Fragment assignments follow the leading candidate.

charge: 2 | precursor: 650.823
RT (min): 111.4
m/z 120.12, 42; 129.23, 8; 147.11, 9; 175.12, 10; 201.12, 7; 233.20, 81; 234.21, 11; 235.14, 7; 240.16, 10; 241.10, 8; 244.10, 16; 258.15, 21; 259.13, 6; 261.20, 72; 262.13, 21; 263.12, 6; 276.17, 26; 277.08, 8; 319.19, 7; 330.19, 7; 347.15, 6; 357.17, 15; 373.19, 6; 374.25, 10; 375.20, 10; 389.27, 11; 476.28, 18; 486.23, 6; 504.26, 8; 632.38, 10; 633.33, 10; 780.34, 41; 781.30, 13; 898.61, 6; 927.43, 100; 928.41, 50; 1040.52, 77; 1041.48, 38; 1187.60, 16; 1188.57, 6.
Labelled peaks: 120.12 (imm. F) | 175.12 (y1) | 233.20 (a2) | 261.20 (b2) | 374.25 (b3) | 504.26 (b4-NH3) | 632.38 (b5-H2O) | 780.34 (y5) | 781.30 (y5 13C) | 898.61 (b7) | 927.43 (y6) | 928.41 (y6 13C) | 1040.52 (y7) | 1041.48 (y7 13C) | 1187.60 (y8) | 1188.57 (y8 13C)
Peptide: LFIFETFC(nem)R
Est. probability: 99%
Elemental formula: C63H89N13O15S
Share of listed intensity explained: 69%
Backbone bonds with an ion: 6 of 8
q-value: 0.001
Source protein: Eukaryotic translation initiation factor 3 subunit E (EIF3E, P60228)
Position in protein: 338-346
Measured neutral mass: 1299.631 Da
Residues the ladder does not order: E5-F7

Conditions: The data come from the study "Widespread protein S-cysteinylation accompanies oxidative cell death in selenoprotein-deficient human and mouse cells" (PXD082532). Species in the dataset: Homo sapiens and Mus musculus. Digestion protease: trypsin. Mass spectrometer Orbitrap Fusion Lumos, fragmentation HCD. Fragment masses are of low resolution, good to about 0.5 m/z.